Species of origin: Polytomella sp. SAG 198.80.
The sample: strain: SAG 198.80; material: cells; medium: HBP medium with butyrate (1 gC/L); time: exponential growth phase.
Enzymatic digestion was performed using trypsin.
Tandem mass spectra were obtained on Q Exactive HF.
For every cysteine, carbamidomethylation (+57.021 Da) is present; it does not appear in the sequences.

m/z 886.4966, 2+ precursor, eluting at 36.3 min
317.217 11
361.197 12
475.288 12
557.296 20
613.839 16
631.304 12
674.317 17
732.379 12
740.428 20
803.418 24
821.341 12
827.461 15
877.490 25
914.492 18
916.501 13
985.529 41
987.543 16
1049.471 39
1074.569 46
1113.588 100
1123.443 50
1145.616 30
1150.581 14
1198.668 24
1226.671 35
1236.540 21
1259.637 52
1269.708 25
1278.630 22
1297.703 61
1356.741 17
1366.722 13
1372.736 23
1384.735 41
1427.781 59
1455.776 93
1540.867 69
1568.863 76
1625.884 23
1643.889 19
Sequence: ERLEVLSSAQLASALGK
How sure: probable
Competing matches: RELEVLSSAQLASALGK (unlikely)
Modified residues: none
Molecular formula: C76H134N22O26
Precursor mass error: -3.0 ppm
Cleavages seen: 11 of 16
Neutral mass: 1770.979 Da
Ions assigned, assuming the first:
| m/z | ion |
|---|---|
| 317.217 | y3+ |
| 475.288 | y5+ |
| 557.296 | b10++ |
| 613.839 | b11++ |
| 740.428 | b6+ |
| 827.461 | b7+ |
| 877.490 | p-H2O++ |
| 914.492 | b8+ |
| 985.529 | b9+ |
| 1113.588 | b10+ |
| 1198.668 | a11+ |
| 1226.671 | b11+ |
| 1269.708 | a12+ |
| 1297.703 | b12+ |
| 1356.741 | y14-NH3+ |
| 1366.722 | b13-H2O+ |
| 1384.735 | b13+ |
| 1427.781 | a14+ |
| 1455.776 | b14+ |
| 1540.867 | a15+ |
| 1568.863 | b15+ |
| 1625.884 | b16+ |